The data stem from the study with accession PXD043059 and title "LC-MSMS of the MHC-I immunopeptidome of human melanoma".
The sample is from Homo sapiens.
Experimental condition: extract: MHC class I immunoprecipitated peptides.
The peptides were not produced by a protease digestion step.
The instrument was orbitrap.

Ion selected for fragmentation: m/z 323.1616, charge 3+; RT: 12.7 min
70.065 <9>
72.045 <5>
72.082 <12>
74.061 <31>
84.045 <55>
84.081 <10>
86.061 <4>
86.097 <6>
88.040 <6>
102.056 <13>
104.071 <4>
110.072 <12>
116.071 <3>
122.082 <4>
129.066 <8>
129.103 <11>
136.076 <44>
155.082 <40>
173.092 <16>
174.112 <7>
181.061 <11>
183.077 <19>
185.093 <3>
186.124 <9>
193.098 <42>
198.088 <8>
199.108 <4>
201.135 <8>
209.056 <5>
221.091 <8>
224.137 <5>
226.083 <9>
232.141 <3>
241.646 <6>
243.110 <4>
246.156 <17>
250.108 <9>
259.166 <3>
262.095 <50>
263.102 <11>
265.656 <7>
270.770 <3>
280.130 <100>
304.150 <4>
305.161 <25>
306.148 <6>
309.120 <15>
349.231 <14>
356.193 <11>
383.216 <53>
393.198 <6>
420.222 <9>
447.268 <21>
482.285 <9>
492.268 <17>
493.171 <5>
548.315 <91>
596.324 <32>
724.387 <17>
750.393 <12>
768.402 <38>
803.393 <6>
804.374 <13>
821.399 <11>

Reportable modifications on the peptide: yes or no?
None to report.

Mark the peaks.
246.156 (y2), 383.216 (y3), 482.285 (y4), 241.646 (y4++), 596.324 (y5), 724.387 (y7), 821.399 (y8-NH3), 226.083 (b2-H2O), 102.056 (a1), 72.082 (V immonium), 84.045 (E-H2O immonium), 110.072 (H immonium)

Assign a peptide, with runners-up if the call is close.
ENGANVHAR [0.98]